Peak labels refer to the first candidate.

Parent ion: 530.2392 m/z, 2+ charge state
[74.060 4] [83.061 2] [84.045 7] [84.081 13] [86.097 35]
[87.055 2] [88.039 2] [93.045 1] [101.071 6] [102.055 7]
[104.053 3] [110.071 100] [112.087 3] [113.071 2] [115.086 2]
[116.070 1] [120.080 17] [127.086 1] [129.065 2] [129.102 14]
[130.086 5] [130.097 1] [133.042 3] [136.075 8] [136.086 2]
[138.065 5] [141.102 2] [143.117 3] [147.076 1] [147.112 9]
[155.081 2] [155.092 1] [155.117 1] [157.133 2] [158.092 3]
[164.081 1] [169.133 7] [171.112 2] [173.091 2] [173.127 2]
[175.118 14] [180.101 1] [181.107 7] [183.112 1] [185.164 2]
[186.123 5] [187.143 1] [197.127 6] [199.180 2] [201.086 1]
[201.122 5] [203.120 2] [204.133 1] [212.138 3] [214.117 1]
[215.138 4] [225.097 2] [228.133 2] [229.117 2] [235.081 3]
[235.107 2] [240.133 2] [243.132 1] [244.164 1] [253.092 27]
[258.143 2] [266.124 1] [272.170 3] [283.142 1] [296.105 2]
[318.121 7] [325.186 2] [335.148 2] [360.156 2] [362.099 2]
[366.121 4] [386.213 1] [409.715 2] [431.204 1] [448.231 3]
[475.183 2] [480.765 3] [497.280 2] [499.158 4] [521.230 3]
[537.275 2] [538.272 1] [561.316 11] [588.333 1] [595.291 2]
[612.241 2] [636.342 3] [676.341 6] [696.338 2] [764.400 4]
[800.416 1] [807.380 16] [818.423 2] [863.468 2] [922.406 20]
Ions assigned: 175.12 -> y1 | 335.15 -> y2 | 448.23 -> y3 | 561.32 -> y4 | 676.34 -> y5 | 807.38 -> y6 | 922.41 -> y7 | 253.09 -> b2 | 499.16 -> b4 | 612.24 -> b5 | 158.09 -> y1-NH3 | 318.12 -> y2-NH3 | 431.20 -> y3-NH3 | 235.08 -> b2-H2O | 366.12 -> b3-H2O | 225.10 -> a2 | 521.23 -> parent-H2O²⁺ | 201.12 -> internal-DL-CO | 229.12 -> internal-DL | 360.16 -> internal-MDL | 362.10 -> internal-DMD | 475.18 -> internal-DMDL | 86.10 -> immonium L/I | 88.04 -> immonium D | 104.05 -> immonium M | 110.07 -> immonium H | 112.09 -> immonium R-NH3 | 133.04 -> immonium C(cam)
Best hit: HDMDLIC(+57.02)R
Confidence: very strong, 99%
Mods: carbamidomethylation on C7; Intensity explained: 56%; Bonds covered: 7 of 7; Neutral mass: 1058.464 Da; Order not shown by the fragments: none

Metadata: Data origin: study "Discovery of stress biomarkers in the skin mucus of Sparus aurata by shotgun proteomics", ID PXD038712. This sample is of Sparus aurata origin. Experimental condition: material: skin mucus; treatment: hypoxia. Protease used: trypsin. Measured on Q Exactive.